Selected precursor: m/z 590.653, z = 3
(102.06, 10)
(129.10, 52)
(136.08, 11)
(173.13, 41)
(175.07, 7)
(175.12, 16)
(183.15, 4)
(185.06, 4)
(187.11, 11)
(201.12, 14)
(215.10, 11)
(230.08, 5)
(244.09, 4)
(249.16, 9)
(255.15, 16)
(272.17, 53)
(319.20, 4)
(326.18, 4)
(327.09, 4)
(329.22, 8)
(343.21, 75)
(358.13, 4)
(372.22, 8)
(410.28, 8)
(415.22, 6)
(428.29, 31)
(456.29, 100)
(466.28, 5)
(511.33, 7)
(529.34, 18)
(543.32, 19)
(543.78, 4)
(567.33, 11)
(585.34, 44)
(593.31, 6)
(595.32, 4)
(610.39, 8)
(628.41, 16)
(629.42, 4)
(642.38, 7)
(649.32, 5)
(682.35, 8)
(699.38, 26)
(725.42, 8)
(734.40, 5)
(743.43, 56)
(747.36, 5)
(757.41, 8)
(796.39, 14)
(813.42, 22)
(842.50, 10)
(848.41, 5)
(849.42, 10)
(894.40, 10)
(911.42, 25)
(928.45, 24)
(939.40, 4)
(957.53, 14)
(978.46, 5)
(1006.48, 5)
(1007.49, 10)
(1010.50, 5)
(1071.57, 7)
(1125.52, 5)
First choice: SLKVTVDVDNNELAPR (0.99)
Modified residues: none | Chemical formula: C75H128N22O27 | Share of listed intensity explained: 79% | Bonds covered: 14 of 15 | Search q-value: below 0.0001 | Taxon: Cellulophaga lytica | Precursor neutral mass: 1768.937 Da | Order not fixed by the main ion series: S1-L2
Matched peaks: {"102.06": "immonium E", "173.13": "a2", "175.12": "y1", "187.11": "VD-28 internal", "201.12": "b2", "215.10": "VD internal", "230.08": "DN internal", "244.09": "NE internal", "255.15": "y2-17", "272.17": "y2", "326.18": "y3-17", "329.22": "b3", "343.21": "y3", "358.13": "NNE internal", "372.22": "b7(2+)", "410.28": "b4-18", "415.22": "VTVD internal", "428.29": "b4", "456.29": "y4", "511.33": "b5-18", "529.34": "b5", "567.33": "y5-18", "585.34": "y5", "593.31": "b11(2+)", "610.39": "b6-18", "628.41": "b6", "649.32": "b12-17(2+)", "682.35": "y6-17", "699.38": "y6", "725.42": "b7-18", "743.43": "b7", "796.39": "y7-17", "813.42": "y7", "842.50": "b8", "911.42": "y8-17", "928.45": "y8", "957.53": "b9", "1010.50": "y9-17", "1071.57": "b10", "1125.52": "y10-17"}

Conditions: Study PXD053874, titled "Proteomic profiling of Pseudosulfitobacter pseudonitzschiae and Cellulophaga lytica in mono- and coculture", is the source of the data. The study's record names Cellulophaga lytica and Pseudosulfitobacter pseudonitzschiae. Recorded for this sample: material: cells from agar colonies; medium: RMAR agar (1.2% agar). The peptides come from proteins digested with trypsin. MS2 spectra: HCD, acquired on Orbitrap Exploris 480.